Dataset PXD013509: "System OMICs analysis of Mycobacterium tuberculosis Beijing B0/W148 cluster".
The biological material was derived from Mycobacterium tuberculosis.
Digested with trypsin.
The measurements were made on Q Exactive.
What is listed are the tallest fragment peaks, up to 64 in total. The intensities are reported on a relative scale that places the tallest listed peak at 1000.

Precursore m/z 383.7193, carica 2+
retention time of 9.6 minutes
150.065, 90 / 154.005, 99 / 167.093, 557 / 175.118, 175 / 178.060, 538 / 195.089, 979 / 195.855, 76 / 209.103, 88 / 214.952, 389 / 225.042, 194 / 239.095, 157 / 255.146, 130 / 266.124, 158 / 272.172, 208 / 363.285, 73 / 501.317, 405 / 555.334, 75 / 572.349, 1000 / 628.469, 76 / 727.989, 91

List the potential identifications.
GHATKPR (very high, 99%)

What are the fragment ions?
167.093 a2
175.118 y1
195.089 b2
209.103 int HA
255.146 y2-17
266.124 b3
272.172 y2
501.317 y4
555.334 y5-17
572.349 y5

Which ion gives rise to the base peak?
The ion at m/z 572.349 is y5, corresponding to the last 5 residues (ATKPR), charge 1+.

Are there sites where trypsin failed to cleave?
There are none.

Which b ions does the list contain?
b2 and b3.

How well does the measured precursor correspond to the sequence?
-0.7 ppm, based on a calculated m/z of 383.7196.